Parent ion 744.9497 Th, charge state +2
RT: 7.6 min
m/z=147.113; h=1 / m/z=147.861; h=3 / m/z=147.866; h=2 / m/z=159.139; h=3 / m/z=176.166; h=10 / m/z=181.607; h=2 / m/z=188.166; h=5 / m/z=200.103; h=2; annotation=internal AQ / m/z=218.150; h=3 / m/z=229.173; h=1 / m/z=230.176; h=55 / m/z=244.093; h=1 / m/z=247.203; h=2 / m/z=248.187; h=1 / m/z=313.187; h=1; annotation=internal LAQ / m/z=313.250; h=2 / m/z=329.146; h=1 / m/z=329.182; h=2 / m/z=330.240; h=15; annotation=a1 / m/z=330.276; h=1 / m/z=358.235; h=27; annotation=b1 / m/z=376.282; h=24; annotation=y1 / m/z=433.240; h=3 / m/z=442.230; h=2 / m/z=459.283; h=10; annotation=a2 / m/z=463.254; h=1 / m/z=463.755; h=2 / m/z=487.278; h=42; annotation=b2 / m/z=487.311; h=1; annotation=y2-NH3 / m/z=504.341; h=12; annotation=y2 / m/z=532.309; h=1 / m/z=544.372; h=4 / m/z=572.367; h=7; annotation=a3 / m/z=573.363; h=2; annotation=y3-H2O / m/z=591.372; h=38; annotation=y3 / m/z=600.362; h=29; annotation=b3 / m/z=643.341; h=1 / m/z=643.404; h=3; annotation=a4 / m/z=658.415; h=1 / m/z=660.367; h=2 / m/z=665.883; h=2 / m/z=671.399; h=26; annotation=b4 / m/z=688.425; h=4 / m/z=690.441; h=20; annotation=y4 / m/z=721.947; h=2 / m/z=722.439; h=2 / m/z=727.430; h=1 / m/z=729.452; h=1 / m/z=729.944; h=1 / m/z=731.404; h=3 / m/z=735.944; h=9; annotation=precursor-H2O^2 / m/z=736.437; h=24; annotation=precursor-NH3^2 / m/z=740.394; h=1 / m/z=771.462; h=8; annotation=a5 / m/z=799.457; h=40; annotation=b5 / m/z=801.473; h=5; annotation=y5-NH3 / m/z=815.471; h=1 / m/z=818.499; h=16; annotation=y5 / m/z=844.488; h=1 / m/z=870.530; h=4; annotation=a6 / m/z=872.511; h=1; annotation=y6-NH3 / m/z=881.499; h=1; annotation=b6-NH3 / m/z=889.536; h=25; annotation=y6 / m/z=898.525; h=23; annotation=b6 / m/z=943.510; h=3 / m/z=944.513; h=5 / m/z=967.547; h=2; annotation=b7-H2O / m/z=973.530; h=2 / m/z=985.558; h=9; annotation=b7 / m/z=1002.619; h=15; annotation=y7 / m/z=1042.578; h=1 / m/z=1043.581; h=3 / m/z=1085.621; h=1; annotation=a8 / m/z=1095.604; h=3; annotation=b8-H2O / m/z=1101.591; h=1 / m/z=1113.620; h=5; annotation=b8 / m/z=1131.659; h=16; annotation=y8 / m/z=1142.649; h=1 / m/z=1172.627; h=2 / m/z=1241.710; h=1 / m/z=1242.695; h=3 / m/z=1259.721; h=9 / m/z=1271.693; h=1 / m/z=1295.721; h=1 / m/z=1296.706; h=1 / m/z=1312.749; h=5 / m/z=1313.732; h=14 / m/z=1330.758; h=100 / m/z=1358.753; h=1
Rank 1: [TMT6plex]-QELAQVSQK[TMT6plex] - 99%
Elemental formula: C59[13C]8H115N15[15N]2O20
Theoretical neutral mass: 1487.8713 Da
Precursor error: +9.1 ppm
Intensity explained: 62%
Bonds covered: 8 of 8
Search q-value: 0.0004
Protein: Chaperone protein DnaK (dnaK, P0A6Z0)
Location: 589-597
Neutral mass: 1487.885 Da
Termini: one end was not made by the enzyme
Stretches of unproven order: none

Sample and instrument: Organism: Escherichia coli. Cleavage enzyme: trypsin. The spectra come from Orbitrap Fusion, and fragmentation was by HCD.